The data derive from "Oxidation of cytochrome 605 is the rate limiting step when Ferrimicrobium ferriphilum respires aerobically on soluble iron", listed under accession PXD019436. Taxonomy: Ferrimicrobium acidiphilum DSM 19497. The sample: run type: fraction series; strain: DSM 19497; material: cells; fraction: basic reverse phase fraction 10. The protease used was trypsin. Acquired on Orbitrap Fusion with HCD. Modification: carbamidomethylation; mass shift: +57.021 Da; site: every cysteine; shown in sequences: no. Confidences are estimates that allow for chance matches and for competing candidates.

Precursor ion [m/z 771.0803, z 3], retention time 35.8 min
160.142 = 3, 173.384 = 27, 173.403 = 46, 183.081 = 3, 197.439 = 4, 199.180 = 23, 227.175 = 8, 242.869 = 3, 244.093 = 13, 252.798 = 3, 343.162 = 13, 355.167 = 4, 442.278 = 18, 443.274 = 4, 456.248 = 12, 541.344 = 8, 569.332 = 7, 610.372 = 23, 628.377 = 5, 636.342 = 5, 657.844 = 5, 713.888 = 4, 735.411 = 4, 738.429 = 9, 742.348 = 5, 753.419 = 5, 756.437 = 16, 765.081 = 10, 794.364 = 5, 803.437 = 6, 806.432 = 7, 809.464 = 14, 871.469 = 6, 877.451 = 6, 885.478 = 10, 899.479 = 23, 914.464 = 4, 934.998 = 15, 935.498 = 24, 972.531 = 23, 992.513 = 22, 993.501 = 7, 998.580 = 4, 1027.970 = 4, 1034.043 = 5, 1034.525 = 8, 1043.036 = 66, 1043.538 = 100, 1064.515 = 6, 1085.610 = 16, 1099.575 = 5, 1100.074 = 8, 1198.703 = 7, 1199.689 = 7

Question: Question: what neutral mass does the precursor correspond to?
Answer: (m/z − 1.00728) × 3 = 2310.219 Da.

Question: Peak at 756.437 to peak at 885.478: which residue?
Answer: Spacing 129.041 -> glutamate (E), residue mass 129.043.

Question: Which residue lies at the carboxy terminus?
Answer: R = arginine.

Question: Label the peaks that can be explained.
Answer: 442.278 y4 | 541.344 y5 +V | 756.437 y7 +SQ | 885.478 y8 +E | 998.580 y9 +I | 899.479 y16++ | 934.998 y17++ +A | 992.513 y18++ +D | 1043.036 y19++ +T | 1099.575 y20++ +L | 227.175 b2 +LL | 713.888 b13++ | 738.429 y7-H2O | 1034.043 y19-H2O++ | 1034.525 y19-NH3++ | 199.180 a2 | 765.081 precursor-H2O+++ | 935.498 y17++ isotope | 1043.538 y19++ isotope | 1100.074 y20++ isotope

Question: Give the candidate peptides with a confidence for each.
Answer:
  LLTDAGESRLEQIESQVPLGR, probability 98%
Likely interfering peptide: DQVLLYAQPGALPR, charge 2, m/z 770.93; its peaks: 244.093 b2 | 343.162 b3 | 456.248 b4 | 569.332 b5 | 610.372 y6 | 803.437 b7 | 809.464 y8 | 972.531 y9 | 1085.610 y10 | 1198.703 y11